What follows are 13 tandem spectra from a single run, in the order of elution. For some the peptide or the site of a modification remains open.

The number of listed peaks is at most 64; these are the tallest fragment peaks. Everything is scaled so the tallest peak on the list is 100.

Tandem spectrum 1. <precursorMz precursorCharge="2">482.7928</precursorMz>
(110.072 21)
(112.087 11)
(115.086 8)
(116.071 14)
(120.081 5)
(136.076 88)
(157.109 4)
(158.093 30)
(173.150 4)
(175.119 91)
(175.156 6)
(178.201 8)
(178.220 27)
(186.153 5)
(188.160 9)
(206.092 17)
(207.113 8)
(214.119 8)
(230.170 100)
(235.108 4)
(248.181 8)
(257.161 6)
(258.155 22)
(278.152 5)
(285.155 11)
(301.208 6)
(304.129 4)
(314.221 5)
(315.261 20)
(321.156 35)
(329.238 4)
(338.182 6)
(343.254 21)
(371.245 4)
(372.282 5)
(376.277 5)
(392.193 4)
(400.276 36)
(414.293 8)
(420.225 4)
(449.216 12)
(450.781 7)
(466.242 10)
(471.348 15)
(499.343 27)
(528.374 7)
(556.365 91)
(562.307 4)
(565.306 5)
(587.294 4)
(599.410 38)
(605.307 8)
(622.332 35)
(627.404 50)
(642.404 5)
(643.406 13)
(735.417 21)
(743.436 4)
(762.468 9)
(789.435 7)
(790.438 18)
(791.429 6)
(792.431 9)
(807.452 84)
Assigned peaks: 175.119 y1 +R, 338.182 y2 +Y, 466.242 y4 +GA, 565.306 y5 +V, 622.332 y6 +G, 343.254 b1 +(tmt)-L, 400.276 b2 +G, 499.343 b3 +V, 556.365 b4 +G, 627.404 b5 +A, 157.109 y1-H2O, 158.093 y1-NH3, 321.156 y2-NH3, 392.193 y3-NH3, 449.216 y4-NH3, 605.307 y6-NH3, 315.261 a1, 372.282 a2, 471.348 a3, 528.374 a4, 599.410 a5, 207.113 int AY-CO, 214.119 int GVG, 235.108 int AY, 285.155 int GVGA, 112.087 imm R-NH3, 136.076 imm Y, 230.170 whole tag
Best match: (tmt)-LGVGAYR (0.99)
PTMs: a TMT 6/10/11-plex tag on the N-terminus; Molecular formula: C41[13C]4H74N11[15N]O11; Explained intensity: 66%; Stretches of unproven order: none

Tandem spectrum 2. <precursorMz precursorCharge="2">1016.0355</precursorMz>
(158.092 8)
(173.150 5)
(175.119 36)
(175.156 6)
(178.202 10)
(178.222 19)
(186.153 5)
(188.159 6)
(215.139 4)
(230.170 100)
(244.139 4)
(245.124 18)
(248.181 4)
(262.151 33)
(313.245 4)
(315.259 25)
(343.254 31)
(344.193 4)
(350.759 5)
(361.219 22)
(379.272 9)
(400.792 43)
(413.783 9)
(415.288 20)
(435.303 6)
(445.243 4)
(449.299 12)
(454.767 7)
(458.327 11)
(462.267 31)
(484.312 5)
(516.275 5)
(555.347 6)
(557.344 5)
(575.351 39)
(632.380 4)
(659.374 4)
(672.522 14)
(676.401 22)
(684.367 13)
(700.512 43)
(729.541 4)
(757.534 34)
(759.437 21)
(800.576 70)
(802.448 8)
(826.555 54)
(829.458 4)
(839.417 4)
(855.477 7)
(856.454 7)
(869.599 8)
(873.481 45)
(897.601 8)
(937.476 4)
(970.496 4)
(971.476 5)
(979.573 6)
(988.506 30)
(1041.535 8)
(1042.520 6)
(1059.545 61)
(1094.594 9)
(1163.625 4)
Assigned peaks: 175.119 y1 +R, 262.151 y2 +S, 361.219 y3 +V, 462.267 y4 +T, 575.351 y5 +L, 676.401 y6 +T, 937.476 y8 +NM(ox), 343.254 b1 +(tmt)-I, 700.512 b2 +K(tmt), 757.534 b3 +G, 979.573 b5 +C(triox)A, 1094.594 b6 +D, 158.092 y1-NH3, 244.139 y2-H2O, 245.124 y2-NH3, 344.193 y3-NH3, 445.243 y4-NH3, 557.344 y5-H2O, 659.374 y6-NH3, 759.437 y7-CH4SO, 873.481 y8-CH4SO, 988.506 y9-CH4SO, 1059.545 y10-CH4SO, 315.259 a1, 672.522 a2, 729.541 a3, 230.170 whole tag
Best match: (tmt)-IK(tmt)GC(triox)ADNM(ox)TLTVSR (0.90)
PTMs: a TMT 6/10/11-plex tag on the N-terminus, a TMT 6/10/11-plex tag on K2, trioxidation on C4 and oxidation on M8; Molecular formula: C77[13C]8H149N21[15N]2O29S2; Explained intensity: 61%; Stretches of unproven order: C4-A5, N7-M8

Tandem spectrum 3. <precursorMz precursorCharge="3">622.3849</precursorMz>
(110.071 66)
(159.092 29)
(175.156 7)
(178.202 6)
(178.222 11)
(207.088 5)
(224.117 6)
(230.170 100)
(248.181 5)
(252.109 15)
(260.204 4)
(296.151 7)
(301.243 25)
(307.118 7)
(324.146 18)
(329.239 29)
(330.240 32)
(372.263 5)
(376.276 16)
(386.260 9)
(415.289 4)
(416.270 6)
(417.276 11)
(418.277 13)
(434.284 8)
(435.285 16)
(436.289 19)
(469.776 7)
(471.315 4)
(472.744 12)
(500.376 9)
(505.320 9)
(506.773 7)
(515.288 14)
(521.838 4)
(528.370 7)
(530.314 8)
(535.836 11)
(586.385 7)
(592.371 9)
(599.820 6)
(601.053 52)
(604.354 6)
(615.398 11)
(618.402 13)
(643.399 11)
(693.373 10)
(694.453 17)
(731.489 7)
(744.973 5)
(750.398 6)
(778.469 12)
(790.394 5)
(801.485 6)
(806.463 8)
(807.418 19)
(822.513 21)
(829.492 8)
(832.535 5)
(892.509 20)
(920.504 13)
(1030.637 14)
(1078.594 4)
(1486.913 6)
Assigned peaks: 376.276 y1 +K(tmt), 505.320 y2 +E, 618.402 y3 +I, 731.489 y4 +I, 832.535 y5 +T, 1030.637 y7 +PT, 694.453 y8 2+ +K(tmt), 744.973 y9 2+ +T, 601.053 precursor-CH4SO 3+, 230.170 whole tag
Best match: (tmt)-M(ox)TK(tmt)PTTIIEK(tmt) (0.90)
PTMs: a TMT 6/10/11-plex tag on the N-terminus, oxidation on M1, a TMT 6/10/11-plex tag on K3 and a TMT 6/10/11-plex tag on K10; Molecular formula: C75[13C]12H152N15[15N]3O23S; Explained intensity: 27%; Stretches of unproven order: P4-T5

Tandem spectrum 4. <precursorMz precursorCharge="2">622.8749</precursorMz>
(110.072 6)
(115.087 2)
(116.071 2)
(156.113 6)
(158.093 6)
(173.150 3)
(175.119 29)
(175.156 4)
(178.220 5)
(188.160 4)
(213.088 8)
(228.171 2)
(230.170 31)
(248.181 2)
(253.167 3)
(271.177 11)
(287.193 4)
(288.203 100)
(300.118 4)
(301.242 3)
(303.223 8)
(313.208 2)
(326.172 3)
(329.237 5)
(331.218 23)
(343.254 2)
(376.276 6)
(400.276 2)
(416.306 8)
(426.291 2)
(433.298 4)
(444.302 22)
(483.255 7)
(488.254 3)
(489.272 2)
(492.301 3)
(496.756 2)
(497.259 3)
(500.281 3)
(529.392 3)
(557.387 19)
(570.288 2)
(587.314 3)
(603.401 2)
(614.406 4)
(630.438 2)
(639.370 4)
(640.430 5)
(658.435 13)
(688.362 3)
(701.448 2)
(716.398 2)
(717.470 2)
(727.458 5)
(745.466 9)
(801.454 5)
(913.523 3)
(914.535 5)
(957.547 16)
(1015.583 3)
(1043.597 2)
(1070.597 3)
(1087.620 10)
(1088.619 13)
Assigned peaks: 175.119 y1 +R, 288.203 y2 +L, 500.281 y4 +PD, 587.314 y5 +S, 688.362 y6 +T, 801.454 y7 +L, 914.535 y8 +I, 331.218 b1 +(tmt)-T, 444.302 b2 +I, 557.387 b3 +L, 658.435 b4 +T, 745.466 b5 +S, 957.547 b7 +PD, 158.093 y1-NH3, 271.177 y2-NH3, 483.255 y4-NH3, 570.288 y5-NH3, 426.291 b2-H2O, 640.430 b4-H2O, 727.458 b5-H2O, 303.223 a1, 416.306 a2, 529.392 a3, 630.438 a4, 717.470 a5, 213.088 int PD, 300.118 int SPD, 326.172 int PDL, 230.170 whole tag
Best match: (tmt)-TILTSPDLR (0.99)
PTMs: a TMT 6/10/11-plex tag on the N-terminus; Molecular formula: C52[13C]4H98N13[15N]O17; Explained intensity: 73%; Stretches of unproven order: P6-D7

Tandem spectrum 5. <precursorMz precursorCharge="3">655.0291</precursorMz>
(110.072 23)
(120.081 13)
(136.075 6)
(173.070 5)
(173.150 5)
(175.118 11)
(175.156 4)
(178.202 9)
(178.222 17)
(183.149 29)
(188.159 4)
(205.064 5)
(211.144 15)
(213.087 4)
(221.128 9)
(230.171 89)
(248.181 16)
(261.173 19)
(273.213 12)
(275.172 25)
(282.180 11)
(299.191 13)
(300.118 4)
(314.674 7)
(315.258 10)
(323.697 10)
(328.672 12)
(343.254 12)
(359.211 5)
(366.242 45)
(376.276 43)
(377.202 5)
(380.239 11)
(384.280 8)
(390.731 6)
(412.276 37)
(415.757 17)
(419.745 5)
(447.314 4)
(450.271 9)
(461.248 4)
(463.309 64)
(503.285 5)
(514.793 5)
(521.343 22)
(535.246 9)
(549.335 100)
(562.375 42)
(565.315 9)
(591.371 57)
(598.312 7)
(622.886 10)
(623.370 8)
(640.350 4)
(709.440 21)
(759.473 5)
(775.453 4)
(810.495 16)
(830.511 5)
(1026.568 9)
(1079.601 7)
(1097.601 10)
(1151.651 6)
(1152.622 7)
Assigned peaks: 376.276 y1 +K(tmt), 463.309 y2 +S, 562.375 y3 +V, 709.440 y4 +F, 810.495 y5 +T, 1026.568 y7 +SE, 1097.601 y8 +A, 503.285 b2 +(tmt)-C(cam)L, 328.672 b3 2+ +H(ox), 377.202 b4 2+ +P, 1079.601 y8-H2O, 282.180 int PLA, 110.072 imm H, 120.081 imm F, 230.171 whole tag
Best match: (tmt)-C(cam)LH(ox)PLASETFVSK(tmt) (0.40) / (tmt)-C(cam)LHP(ox)LASETFVSK(tmt) (0.30) / anything else (0.30)

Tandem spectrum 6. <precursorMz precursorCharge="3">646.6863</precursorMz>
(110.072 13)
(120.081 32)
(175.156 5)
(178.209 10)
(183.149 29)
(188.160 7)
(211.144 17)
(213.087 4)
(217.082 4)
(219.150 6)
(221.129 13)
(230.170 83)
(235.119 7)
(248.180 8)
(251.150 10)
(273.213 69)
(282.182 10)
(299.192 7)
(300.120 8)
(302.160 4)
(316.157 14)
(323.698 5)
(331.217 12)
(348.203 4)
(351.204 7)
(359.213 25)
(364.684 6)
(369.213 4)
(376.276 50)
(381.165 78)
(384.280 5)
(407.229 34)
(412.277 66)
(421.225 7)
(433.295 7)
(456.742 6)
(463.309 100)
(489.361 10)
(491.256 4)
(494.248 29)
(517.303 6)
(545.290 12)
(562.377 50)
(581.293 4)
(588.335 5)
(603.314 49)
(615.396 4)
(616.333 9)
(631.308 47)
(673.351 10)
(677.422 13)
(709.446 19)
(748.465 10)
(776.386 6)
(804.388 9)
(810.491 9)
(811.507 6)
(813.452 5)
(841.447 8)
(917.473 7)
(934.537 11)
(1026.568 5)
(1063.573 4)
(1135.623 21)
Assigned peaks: 376.276 y1 +K(tmt), 463.309 y2 +S, 562.377 y3 +V, 709.446 y4 +F, 810.491 y5 +T, 1026.568 y7 +SE, 381.165 b1 +(tmt)-C(triox), 494.248 b2 +L, 631.308 b3 +H, 316.157 b3 2+, 364.684 b4 2+ +P, 841.447 b5 +L, 421.225 b5 2+, 456.742 b6 2+ +A, 491.256 b7-H2O 2+, 603.314 a3, 813.452 a5, 183.149 int PL-CO, 211.144 int PL, 217.082 int SE, 235.119 int HP, 251.150 int LH, 282.182 int PLA, 348.203 int LHP, 369.213 int PLAS, 110.072 imm H, 120.081 imm F, 230.170 whole tag
Best match: (tmt)-C(triox)LHPLASETFVSK(tmt) (0.90)
PTMs: a TMT 6/10/11-plex tag on the N-terminus, trioxidation on C1 and a TMT 6/10/11-plex tag on K13; Molecular formula: C80[13C]8H142N18[15N]2O26S; Explained intensity: 61%; Stretches of unproven order: S7-E8

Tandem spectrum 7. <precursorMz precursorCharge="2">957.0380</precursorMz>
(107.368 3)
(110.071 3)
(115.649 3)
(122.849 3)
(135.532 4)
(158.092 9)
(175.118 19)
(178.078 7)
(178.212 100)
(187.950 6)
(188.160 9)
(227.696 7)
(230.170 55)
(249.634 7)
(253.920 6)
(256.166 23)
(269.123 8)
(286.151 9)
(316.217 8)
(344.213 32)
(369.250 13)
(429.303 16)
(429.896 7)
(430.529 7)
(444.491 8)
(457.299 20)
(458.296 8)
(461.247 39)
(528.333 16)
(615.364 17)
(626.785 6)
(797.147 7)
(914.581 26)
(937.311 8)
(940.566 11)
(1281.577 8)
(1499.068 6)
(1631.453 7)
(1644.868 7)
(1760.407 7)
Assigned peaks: 175.118 y1 +R, 461.247 y4 +GTQ, 344.213 b1 +(tmt)-N, 457.299 b2 +L, 528.333 b3 +A, 615.364 b4 +S, 158.092 y1-NH3, 286.151 y2-NH3, 316.217 a1, 429.303 a2, 230.170 whole tag
Best match: (tmt)-NLASPLLSVNVDGTQR (0.90)
PTMs: a TMT 6/10/11-plex tag on the N-terminus; Molecular formula: C79[13C]4H142N23[15N]O27; Explained intensity: 43%; Stretches of unproven order: P5-D12, G13-Q15

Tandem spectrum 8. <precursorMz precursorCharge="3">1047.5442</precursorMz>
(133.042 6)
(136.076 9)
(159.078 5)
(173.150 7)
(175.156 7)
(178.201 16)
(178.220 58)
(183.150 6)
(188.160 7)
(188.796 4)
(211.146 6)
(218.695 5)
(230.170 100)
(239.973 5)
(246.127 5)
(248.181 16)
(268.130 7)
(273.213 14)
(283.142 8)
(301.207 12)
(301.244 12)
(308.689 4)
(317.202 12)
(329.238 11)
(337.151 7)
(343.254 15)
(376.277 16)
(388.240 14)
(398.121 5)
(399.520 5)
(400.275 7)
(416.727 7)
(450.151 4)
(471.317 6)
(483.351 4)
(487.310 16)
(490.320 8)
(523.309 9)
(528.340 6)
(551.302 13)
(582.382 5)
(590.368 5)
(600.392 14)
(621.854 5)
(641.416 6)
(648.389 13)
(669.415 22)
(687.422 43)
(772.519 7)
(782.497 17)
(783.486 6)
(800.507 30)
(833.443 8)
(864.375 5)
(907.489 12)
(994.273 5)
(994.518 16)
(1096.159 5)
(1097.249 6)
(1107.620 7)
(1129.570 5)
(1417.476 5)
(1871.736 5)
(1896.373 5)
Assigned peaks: 376.277 y1 +K(tmt), 648.389 y4 +GNT, 907.489 y6 +GW(ox), 994.518 y7 +S, 1107.620 y8 +I, 329.238 b1 +(tmt)-V, 400.275 b2 +A, 487.310 b3 +S, 600.392 b4 +I, 687.422 b5 +S, 800.507 b6 +L, 833.443 y5-NH3, 416.727 y5-H2O 2+, 582.382 b4-H2O, 669.415 b5-H2O, 782.497 b6-H2O, 301.244 a1, 772.519 a6, 133.042 imm C(cam), 230.170 whole tag
Best match: (tmt)-VASISLPTSC(cam)ASAGTQC(cam)LISGW(ox)GNTK(tmt) (0.40) / anything else (0.60)

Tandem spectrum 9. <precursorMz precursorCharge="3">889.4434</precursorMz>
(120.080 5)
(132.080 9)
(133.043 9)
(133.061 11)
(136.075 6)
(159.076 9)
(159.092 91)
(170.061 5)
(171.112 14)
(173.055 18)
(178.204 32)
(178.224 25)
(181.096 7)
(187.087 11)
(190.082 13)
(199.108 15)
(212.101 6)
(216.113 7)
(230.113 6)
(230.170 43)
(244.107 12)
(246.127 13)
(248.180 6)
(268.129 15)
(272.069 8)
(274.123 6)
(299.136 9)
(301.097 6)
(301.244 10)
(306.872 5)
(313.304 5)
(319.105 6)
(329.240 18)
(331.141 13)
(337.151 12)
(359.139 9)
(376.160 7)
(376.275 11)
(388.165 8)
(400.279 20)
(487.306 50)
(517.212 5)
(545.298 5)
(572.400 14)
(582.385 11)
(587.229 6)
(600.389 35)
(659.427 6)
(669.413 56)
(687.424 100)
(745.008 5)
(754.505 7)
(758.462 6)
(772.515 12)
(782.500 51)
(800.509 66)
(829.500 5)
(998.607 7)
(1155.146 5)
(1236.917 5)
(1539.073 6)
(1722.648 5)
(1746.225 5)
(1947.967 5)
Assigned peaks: 133.061 y1 +N, 190.082 y2 +G, 376.160 y3 +W, 329.240 b1 +(tmt)-V, 400.279 b2 +A, 487.306 b3 +S, 600.389 b4 +I, 687.424 b5 +S, 800.509 b6 +L, 998.607 b8 +PT, 173.055 y2-NH3, 359.139 y3-NH3, 582.385 b4-H2O, 669.413 b5-H2O, 782.500 b6-H2O, 301.244 a1, 572.400 a4, 659.427 a5, 772.515 a6, 159.076 int AS, 171.112 int PT-CO, 181.096 int PT-H2O, 199.108 int PT, 212.101 int TQ-H2O, 216.113 int GW-CO, 230.113 int TQ, 244.107 int GW, 246.127 int C(cam)L-CO, 274.123 int C(cam)L, 301.097 int SC(cam)A-H2O, 319.105 int SC(cam)A, 331.141 int SGW, 133.043 imm C(cam), 159.092 imm W, 230.170 whole tag
Best match: (tmt)-VASISLPTSC(cam)ASAGTQC(cam)LISGWGN (0.90)
PTMs: a TMT 6/10/11-plex tag on the N-terminus, carbamidomethylation on C10 and carbamidomethylation on C17; Molecular formula: C110[13C]4H185N30[15N]O38S2; Explained intensity: 76%; Stretches of unproven order: P7-T8, S9-G21

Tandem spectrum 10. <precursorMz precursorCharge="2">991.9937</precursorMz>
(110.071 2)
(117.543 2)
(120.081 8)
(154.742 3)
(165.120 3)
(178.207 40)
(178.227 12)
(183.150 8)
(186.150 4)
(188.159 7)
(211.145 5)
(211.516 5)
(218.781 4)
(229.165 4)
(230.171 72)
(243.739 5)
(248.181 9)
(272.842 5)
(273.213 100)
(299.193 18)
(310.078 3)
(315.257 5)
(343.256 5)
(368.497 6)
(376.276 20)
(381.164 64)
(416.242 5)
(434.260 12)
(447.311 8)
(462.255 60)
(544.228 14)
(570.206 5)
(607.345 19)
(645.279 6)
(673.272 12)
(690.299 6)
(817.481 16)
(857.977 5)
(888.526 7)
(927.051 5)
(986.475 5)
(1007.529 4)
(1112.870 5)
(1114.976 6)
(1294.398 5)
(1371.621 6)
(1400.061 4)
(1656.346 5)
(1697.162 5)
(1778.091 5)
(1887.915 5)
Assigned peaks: 376.276 y1 +K(tmt), 447.311 y2 +A, 607.345 y3 +C(cam), 817.481 y5 +PI, 888.526 y6 +A, 381.164 b1 +(tmt)-C(triox), 544.228 b2 +Y, 673.272 b3 +E, 645.279 a3, 120.081 imm F, 230.171 whole tag
Best match: (tmt)-C(triox)YEQFFAPIC(cam)AK(tmt) (0.90)
PTMs: a TMT 6/10/11-plex tag on the N-terminus, trioxidation on C1, carbamidomethylation on C10 and a TMT 6/10/11-plex tag on K12; Molecular formula: C84[13C]8H137N17[15N]2O25S2; Explained intensity: 38%; Stretches of unproven order: Q4-F6, P8-I9

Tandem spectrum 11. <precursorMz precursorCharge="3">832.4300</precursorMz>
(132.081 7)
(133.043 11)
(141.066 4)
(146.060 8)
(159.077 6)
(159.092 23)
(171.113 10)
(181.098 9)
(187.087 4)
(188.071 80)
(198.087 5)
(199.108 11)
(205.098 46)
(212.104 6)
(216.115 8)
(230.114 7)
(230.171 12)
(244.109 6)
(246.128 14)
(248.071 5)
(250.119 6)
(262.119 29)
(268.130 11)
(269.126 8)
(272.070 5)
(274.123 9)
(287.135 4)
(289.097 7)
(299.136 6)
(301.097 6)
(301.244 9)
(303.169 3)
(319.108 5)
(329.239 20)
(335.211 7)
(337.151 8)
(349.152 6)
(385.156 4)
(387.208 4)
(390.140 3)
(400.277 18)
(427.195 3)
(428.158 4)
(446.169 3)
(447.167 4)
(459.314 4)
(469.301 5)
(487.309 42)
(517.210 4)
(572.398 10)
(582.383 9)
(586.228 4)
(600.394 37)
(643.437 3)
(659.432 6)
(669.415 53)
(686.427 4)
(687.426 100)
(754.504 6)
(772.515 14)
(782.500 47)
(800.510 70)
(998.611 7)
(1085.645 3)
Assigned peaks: 205.098 y1 +W, 262.119 y2 +G, 349.152 y3 +S, 329.239 b1 +(tmt)-V, 400.277 b2 +A, 487.309 b3 +S, 600.394 b4 +I, 687.426 b5 +S, 800.510 b6 +L, 998.611 b8 +PT, 1085.645 b9 +S, 187.087 y1-H2O, 244.109 y2-H2O, 469.301 b3-H2O, 582.383 b4-H2O, 669.415 b5-H2O, 782.500 b6-H2O, 301.244 a1, 459.314 a3, 572.398 a4, 659.432 a5, 772.515 a6, 141.066 int AS-H2O, 159.077 int AS, 171.113 int PT-CO, 181.098 int PT-H2O, 199.108 int PT, 212.104 int TQ-H2O, 230.114 int TQ, 246.128 int C(cam)L-CO, 248.071 int SC(cam), 269.126 int GTQ-H2O, 274.123 int C(cam)L, 287.135 int GTQ, 289.097 int QC(cam), 301.097 int SC(cam)A-H2O, 319.108 int SC(cam)A, 387.208 int C(cam)LI, 446.169 int PTSC(cam), 447.167 int GTQC(cam), 517.210 int PTSC(cam)A, 133.043 imm C(cam), 159.092 imm W, 230.171 whole tag
Best match: (tmt)-VASISLPTSC(cam)ASAGTQC(cam)LISGW (0.90)
PTMs: a TMT 6/10/11-plex tag on the N-terminus, carbamidomethylation on C10 and carbamidomethylation on C17; Molecular formula: C104[13C]4H176N27[15N]O35S2; Explained intensity: 79%; Stretches of unproven order: P7-T8, C10-I19

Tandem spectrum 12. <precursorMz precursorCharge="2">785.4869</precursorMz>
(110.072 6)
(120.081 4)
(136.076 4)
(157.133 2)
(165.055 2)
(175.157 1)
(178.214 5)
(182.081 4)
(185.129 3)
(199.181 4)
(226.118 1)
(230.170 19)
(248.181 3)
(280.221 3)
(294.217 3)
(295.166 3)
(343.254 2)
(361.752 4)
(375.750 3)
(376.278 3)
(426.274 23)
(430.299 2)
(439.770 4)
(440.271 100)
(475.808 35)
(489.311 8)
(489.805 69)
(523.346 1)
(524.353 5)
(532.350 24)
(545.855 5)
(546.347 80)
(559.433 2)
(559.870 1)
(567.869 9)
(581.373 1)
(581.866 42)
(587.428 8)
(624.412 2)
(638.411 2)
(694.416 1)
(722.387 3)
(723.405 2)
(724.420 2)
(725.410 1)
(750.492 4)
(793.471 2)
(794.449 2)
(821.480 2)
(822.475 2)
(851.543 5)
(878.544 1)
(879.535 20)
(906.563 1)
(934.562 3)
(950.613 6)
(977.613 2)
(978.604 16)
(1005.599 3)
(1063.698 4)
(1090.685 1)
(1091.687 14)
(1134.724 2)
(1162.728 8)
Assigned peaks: 182.081 y1 +Y, 295.166 y2 +L, 587.428 b1 +(tmt)-K(tmt), 750.492 b2 +Y, 879.535 b3 +E, 978.604 b4 +V, 489.805 b4 2+, 1091.687 b5 +L, 546.347 b5 2+, 1162.728 b6 +A, 581.866 b6 2+, 638.411 b7 2+ +L, 559.433 a1, 851.543 a3, 950.613 a4, 1063.698 a5, 1134.724 a6, 157.133 int LA-CO, 185.129 int LA, 136.076 imm Y, 230.170 whole tag
Best match: (tmt)-K(tmt)YEVLALLY (0.99)
PTMs: a TMT 6/10/11-plex tag on the N-terminus and a TMT 6/10/11-plex tag on K1; Molecular formula: C71[13C]8H126N12[15N]2O18; Explained intensity: 52%; Stretches of unproven order: none

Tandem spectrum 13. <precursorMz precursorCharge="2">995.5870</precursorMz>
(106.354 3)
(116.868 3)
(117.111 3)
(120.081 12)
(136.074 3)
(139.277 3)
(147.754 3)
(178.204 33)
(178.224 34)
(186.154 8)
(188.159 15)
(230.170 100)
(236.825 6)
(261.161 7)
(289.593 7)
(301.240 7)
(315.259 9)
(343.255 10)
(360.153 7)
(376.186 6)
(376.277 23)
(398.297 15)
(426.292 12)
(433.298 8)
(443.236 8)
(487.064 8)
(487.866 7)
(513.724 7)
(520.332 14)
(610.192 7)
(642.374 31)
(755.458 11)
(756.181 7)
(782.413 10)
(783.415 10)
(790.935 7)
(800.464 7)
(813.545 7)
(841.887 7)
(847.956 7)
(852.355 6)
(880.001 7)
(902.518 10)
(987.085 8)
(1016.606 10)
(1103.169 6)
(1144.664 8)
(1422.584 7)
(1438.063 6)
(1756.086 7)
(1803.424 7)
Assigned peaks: 376.277 y1 +K(tmt), 433.298 y2 +G, 520.332 y3 +S, 426.292 b2 +(tmt)-PV, 642.374 b4 +TD, 755.458 b5 +L, 902.518 b6 +F, 398.297 a2, 987.085 precursor-NH3 2+, 376.186 int DLF, 120.081 imm F, 230.170 whole tag
Best match: (tmt)-PVTDLFLQLVDSGK(tmt) (0.99)
PTMs: a TMT 6/10/11-plex tag on the N-terminus and a TMT 6/10/11-plex tag on K14; Molecular formula: C86[13C]8H154N18[15N]2O26; Explained intensity: 44%; Stretches of unproven order: P1-V2, T3-D4, L7-D11

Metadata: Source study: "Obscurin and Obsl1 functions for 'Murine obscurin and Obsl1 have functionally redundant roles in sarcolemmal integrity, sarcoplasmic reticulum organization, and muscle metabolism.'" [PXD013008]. The sample originates from Mus musculus. Digest: trypsin. Spectra were recorded on LTQ Orbitrap Elite using HCD fragmentation.